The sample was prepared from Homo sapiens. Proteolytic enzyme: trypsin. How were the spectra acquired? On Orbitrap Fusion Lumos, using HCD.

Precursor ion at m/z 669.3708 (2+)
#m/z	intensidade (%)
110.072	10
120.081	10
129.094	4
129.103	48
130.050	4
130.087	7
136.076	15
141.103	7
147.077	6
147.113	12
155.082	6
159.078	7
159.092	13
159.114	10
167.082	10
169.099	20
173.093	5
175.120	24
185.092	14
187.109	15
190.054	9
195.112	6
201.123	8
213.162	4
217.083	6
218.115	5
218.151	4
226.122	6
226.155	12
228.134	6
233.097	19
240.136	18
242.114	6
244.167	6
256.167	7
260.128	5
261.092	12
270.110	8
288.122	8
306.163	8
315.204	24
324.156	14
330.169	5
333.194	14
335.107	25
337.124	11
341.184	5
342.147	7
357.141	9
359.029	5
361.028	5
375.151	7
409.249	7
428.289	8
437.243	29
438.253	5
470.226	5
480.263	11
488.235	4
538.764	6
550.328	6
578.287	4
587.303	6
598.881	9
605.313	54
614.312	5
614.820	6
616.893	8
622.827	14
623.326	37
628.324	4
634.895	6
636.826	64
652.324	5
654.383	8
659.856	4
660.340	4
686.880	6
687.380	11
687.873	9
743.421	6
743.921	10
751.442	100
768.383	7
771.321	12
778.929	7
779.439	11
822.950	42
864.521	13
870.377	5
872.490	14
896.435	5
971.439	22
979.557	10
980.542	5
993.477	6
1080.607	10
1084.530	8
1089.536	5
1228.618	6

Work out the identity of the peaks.
751.442 -> y7, 437.243 -> internal LPPE, 315.204 -> y3, 169.099 -> b2-H2O, 240.136 -> b3-H2O, 187.109 -> b2, 324.156 -> internal PPE, 864.521 -> y8, 979.557 -> y9, 159.114 -> a2, 1080.607 -> y10, 288.122 -> internal ATD, 654.383 -> y6, 428.289 -> y4, 270.110 -> internal ATD-H2O, 201.123 -> y2-NH3, 375.151 -> internal SATD, 242.114 -> internal SAT-H2O, 587.303 -> b6, 330.169 -> internal TDL, 260.128 -> internal SAT, 341.184 -> b4-H2O, 218.151 -> y2

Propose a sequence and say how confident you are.
VSATDLPPELPKA
Match confidence: 0.99

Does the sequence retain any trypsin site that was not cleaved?
Cleavage did not occur after K12; the total is 1.

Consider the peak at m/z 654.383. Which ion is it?
At m/z 654.383: y6, corresponding to the last 6 residues (PELPKA), charge 1+.

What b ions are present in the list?
b2 and b6.